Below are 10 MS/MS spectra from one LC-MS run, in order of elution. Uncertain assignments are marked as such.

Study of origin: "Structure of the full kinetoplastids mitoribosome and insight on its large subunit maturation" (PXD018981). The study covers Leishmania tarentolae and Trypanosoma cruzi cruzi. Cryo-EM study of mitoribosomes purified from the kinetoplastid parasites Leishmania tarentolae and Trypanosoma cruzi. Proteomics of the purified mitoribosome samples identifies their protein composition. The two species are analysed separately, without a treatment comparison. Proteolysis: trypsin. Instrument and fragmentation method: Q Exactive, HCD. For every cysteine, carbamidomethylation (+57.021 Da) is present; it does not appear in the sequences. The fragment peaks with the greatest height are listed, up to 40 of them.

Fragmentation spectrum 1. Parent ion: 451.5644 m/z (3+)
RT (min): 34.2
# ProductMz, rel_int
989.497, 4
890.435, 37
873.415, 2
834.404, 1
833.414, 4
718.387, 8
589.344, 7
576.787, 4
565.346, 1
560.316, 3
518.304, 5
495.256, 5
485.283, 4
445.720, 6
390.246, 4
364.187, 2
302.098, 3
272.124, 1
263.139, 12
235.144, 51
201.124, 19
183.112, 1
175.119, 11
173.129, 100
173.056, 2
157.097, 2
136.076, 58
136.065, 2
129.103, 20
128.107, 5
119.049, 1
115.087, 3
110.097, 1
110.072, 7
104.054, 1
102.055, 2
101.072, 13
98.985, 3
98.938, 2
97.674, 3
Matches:
- TVYVGDEAQSKR (0.99)
Molecular formula: C57H93N17O21
Fragment matches: 101.072 = Q immonium | 102.055 = E immonium | 129.103 = int. VG-CO | 136.076 = Y immonium | 157.097 = int. VG | 173.056 = int. GD | 173.129 = a2 | 175.119 = y1 | 183.112 = b2-H2O | 201.124 = b2 | 235.144 = int. VY-CO | 263.139 = int. VY | 272.124 = int. VGD | 302.098 = int. GDE | 364.187 = b3 | 390.246 = y3 | 445.720 = y8^2 | 495.256 = y9^2 | 518.304 = y4 | 576.787 = y10^2 | 589.344 = y5 | 718.387 = y6 | 833.414 = y7 | 873.415 = y8-NH3 | 890.435 = y8 | 989.497 = y9

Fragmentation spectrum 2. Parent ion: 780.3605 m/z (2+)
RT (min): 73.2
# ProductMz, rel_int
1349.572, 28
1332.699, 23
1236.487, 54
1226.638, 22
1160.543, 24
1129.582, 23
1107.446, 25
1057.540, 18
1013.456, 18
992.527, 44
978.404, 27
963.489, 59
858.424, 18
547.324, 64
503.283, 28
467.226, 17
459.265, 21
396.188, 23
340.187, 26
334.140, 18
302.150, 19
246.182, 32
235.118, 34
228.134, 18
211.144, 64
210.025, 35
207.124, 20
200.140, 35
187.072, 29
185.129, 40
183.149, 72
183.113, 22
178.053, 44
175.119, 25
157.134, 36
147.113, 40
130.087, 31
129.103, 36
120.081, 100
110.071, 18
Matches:
- IPLEEEEEEEASR (0.90)
Molecular formula: C64H102N16O29
Fragment matches: 175.119 = y1 | 183.149 = a2 | 211.144 = b2 | 340.187 = int. PLE | 978.404 = y8 | 1107.446 = y9 | 1236.487 = y10 | 1349.572 = y11
Probable second peptide in the scan: GEFPHGMKEPGFVK/2 at m/z 780.38, with 147.113 = y1 | 187.072 = b2 | 246.182 = y2 | 334.140 = b3 | 547.324 = y5 | 992.527 = y9 | 1013.456 = b9 | 1129.582 = y10 | 1226.638 = y11

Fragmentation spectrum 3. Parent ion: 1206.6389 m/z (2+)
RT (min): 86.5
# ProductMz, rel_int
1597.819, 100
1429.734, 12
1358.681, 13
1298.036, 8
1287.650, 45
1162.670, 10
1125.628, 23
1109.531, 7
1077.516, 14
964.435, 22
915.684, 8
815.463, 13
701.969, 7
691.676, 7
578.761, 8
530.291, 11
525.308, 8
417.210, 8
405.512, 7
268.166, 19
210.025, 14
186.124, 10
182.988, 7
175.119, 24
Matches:
- LTALGSSGKPAAAPIIGGGSTESVDR (0.90)
Molecular formula: C102H174N30O37
Fragment matches: 175.119 = y1 | 186.124 = int. GK | 268.166 = b3-H2O | 525.308 = b6-H2O | 815.463 = b9 | 964.435 = y10 | 1077.516 = y11 | 1125.628 = b13 | 1287.650 = y13 | 1358.681 = y14 | 1429.734 = y15 | 1597.819 = y17

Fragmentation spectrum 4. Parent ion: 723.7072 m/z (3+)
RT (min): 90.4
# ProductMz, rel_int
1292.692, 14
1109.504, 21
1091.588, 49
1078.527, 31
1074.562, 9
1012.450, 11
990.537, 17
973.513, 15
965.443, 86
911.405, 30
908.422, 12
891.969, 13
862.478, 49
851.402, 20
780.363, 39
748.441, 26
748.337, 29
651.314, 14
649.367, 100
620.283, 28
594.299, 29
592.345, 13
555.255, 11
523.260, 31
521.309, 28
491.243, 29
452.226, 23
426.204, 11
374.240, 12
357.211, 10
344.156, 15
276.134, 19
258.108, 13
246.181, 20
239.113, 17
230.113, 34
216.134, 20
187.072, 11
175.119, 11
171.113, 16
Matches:
- HTNVAAGEAGGITQNVGAFQVK (0.99)
Molecular formula: C93H149N29O31
Fragment matches: 171.113 = int. VA | 187.072 = int. GE | 230.113 = int. TQ | 239.113 = b2 | 246.181 = y2 | 258.108 = int. AGE | 276.134 = int. FQ | 344.156 = int. TQN | 357.211 = y3-NH3 | 374.240 = y3 | 426.204 = b9^2 | 452.226 = b4 | 521.309 = y4 | 523.260 = b5 | 592.345 = y5 | 594.299 = b6 | 649.367 = y6 | 651.314 = b7 | 748.441 = y7 | 780.363 = b8 | 851.402 = b9 | 862.478 = y8 | 908.422 = b10 | 965.443 = b11 | 973.513 = y9-NH3 | 990.537 = y9 | 1074.562 = y10-NH3 | 1078.527 = b12 | 1091.588 = y10
Probable second peptide in the scan: STSKSPNILRLPANTSDPTYQENMAR/4 at m/z 723.61, with 175.119 = y1 | 491.243 = b5 | 620.283 = y5 | 748.337 = y6 | 911.405 = y7 | 1012.450 = y8 | 1109.504 = y9

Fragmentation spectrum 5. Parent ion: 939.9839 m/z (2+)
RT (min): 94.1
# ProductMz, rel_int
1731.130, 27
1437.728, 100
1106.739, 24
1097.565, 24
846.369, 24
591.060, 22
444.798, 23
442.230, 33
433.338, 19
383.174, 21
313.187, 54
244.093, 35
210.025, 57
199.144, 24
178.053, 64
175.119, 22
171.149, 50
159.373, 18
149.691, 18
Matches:
- VVNEPTAAALAYGMDKTK (0.60)
- something unlisted (0.40)
Fragment matches: 171.149 = a2 | 199.144 = b2 | 244.093 = int. NE | 313.187 = b3 | 442.230 = b4 | 1097.565 = y10 | 1437.728 = y14

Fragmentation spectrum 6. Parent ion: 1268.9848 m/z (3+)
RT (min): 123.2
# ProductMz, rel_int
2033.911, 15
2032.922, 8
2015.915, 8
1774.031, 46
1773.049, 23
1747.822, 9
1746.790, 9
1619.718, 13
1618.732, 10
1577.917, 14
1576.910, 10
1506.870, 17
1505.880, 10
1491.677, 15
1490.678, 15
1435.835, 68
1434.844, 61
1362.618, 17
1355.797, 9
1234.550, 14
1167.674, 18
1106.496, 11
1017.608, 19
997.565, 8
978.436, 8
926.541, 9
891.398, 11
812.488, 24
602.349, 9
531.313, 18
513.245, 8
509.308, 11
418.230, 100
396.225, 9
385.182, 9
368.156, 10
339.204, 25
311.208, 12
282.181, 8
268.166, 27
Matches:
- TASMLSHYSQQQQQQQSAPVAAPAVGLANPLAIPSSK (0.99)
Molecular formula: C164H266N48O54S
Fragment matches: 268.166 = int. APV | 282.181 = int. PLA | 339.204 = int. APVA | 385.182 = int. QQQ | 396.225 = int. LANP | 418.230 = y4 | 509.308 = int. PAVGLA | 513.245 = int. QQQQ | 531.313 = y5 | 602.349 = y6 | 812.488 = y8 | 891.398 = b8 | 926.541 = y9 | 978.436 = b9 | 997.565 = y10 | 1106.496 = b10 | 1167.674 = y12 | 1234.550 = b11 | 1362.618 = b12 | 1434.844 = y15 | 1490.678 = b13 | 1491.677 = b13 isotope | 1505.880 = y16 | 1576.910 = y17 | 1577.917 = y17 isotope | 1618.732 = b14 | 1746.790 = b15 | 1773.049 = y19 | 2015.915 = b18-NH3 | 2032.922 = b18 | 2033.911 = b18 isotope

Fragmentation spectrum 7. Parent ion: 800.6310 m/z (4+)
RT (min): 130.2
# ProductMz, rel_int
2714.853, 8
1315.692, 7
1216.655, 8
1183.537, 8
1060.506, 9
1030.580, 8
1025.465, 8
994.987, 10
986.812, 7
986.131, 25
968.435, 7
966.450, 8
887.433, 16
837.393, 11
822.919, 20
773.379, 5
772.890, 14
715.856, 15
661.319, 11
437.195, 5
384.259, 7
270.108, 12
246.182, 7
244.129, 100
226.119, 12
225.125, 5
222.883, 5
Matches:
- AATPGDTRFYMGSAETILQENERHYWR (0.90)
Molecular formula: C140H207N41O44S
Fragment matches: 226.119 = b3-H2O | 244.129 = b3 | 270.108 = int. PGD | 661.319 = y4 | 715.856 = y10^2 | 822.919 = y12^2 | 887.433 = y13^2 | 986.131 = y24^3 | 994.987 = y16^2 | 1060.506 = y7 | 1183.537 = b22-NH3^2

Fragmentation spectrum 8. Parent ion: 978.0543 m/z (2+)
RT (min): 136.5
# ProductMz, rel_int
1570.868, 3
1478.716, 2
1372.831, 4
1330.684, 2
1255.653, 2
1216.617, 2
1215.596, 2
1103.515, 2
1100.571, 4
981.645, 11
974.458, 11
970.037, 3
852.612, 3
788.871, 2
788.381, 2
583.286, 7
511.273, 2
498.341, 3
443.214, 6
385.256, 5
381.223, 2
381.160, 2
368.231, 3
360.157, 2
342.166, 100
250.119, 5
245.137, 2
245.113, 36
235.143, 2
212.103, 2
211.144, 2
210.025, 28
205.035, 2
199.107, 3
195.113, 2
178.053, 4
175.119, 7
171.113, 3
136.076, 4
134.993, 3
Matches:
- [Gln->pyro-Glu]-QLRSDIYDELLKLPLR (0.90)
Molecular formula: C89H147N23O26
Fragment matches: 136.076 = Y immonium | 175.119 = y1 | 368.231 = y3-NH3 | 381.223 = b3 | 385.256 = y3 | 498.341 = y4 | 583.286 = b5 | 852.612 = y7 | 974.458 = b8 | 981.645 = y8 | 1103.515 = b9 | 1372.831 = y11 | 1570.868 = b13

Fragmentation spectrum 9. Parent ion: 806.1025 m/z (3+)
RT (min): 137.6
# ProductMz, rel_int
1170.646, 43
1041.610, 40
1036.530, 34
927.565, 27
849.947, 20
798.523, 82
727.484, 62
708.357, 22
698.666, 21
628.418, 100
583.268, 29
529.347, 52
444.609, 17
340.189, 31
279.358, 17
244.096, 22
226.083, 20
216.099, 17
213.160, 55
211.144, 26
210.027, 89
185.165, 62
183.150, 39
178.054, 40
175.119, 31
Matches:
- IVYATCTLNPLENEAVVAAVLR (0.90)
Molecular formula: C107H178N28O33S
Fragment matches: 175.119 = y1 | 183.150 = int. PL-CO | 185.165 = a2 | 211.144 = int. PL | 213.160 = b2 | 216.099 = int. EN-CO | 226.083 = int. EN-H2O | 244.096 = int. EN | 340.189 = int. PLE | 529.347 = y5 | 628.418 = y6 | 727.484 = y7 | 798.523 = y8 | 927.565 = y9 | 1041.610 = y10 | 1170.646 = y11

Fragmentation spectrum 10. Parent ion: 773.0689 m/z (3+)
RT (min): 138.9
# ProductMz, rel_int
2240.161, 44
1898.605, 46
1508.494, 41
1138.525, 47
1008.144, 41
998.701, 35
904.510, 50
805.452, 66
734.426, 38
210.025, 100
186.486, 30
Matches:
- LESLSSGGDIDPELVAAFNAALK (0.60)
- something unlisted (0.40)
Fragment matches: 734.426 = y7 | 805.452 = y8 | 904.510 = y9